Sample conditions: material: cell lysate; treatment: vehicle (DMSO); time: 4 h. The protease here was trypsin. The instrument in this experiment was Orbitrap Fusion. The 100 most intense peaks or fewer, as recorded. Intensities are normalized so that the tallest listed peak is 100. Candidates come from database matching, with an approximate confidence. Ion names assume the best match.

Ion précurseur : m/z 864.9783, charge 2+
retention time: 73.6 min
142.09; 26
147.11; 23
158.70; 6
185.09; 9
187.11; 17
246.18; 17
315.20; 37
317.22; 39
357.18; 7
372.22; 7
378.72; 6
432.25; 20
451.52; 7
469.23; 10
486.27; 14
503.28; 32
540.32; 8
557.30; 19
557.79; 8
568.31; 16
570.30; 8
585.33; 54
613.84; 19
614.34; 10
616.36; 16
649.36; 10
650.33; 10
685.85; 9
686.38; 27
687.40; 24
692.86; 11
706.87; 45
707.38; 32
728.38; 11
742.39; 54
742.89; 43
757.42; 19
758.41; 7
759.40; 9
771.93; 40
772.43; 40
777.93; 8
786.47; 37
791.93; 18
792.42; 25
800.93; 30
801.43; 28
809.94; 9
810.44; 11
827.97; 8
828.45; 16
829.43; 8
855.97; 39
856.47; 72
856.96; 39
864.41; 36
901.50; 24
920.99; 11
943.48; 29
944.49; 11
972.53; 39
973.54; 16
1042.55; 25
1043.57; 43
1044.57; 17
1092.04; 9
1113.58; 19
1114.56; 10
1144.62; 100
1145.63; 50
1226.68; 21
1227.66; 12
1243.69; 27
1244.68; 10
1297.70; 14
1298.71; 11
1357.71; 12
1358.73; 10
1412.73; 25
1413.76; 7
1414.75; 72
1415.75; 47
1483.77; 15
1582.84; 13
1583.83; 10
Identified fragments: 147.11 y1+ +K | 246.18 y2+ +V | 317.22 y3+ +A | 432.25 y4+ +D | 503.28 y5+ +A | 616.36 y6+ +I | 687.40 y7+ +A | 786.47 y8+ +V | 901.50 y9+ +D | 972.53 y10+ +A | 1043.57 y11+ +A | 1144.62 y12+ +T | 1243.69 y13+ +V | 1414.75 y15+ +GN | 771.93 y16++ +K | 315.20 b2+ +K[Carboxymethyl]K | 372.22 b3+ +G | 486.27 b4+ +N | 585.33 b5+ +V | 686.38 b6+ +T | 757.42 b7+ +A | 828.45 b8+ +A | 943.48 b9+ +D | 1042.55 b10+ +V | 1113.58 b11+ +A | 557.30 b11++ | 1226.68 b12+ +I | 613.84 b12++ | 1297.70 b13+ +A | 649.36 b13++ | 1412.73 b14+ +D | 706.87 b14++ | 1483.77 b15+ +A | 742.39 b15++ | 1582.84 b16+ +V | 791.93 b16++ | 469.23 b4-NH3+ | 568.31 b5-NH3+ | 810.44 b8-H2O+ | 855.97 prec-H2O++ | 856.47 prec-NH3++ | 357.18 internal AADV | 614.34 b12++ iso1 | 707.38 b14++ iso1 | 742.89 b15++ iso1 | 772.43 y16++ iso1 | 792.42 b16++ iso1 | 856.96 prec-NH3++ iso1 | 944.49 b9+ iso1 | 973.54 y10+ iso1 | 1044.57 y11+ iso1 | 1145.63 y12+ iso1 | 1244.68 y13+ iso1 | 1298.71 b13+ iso1 | 1415.75 y15+ iso1 | 1583.83 b16+ iso1
Rank 1: K[Carboxymethyl]KGNVTAADVAIADAVK (confidence 0.75)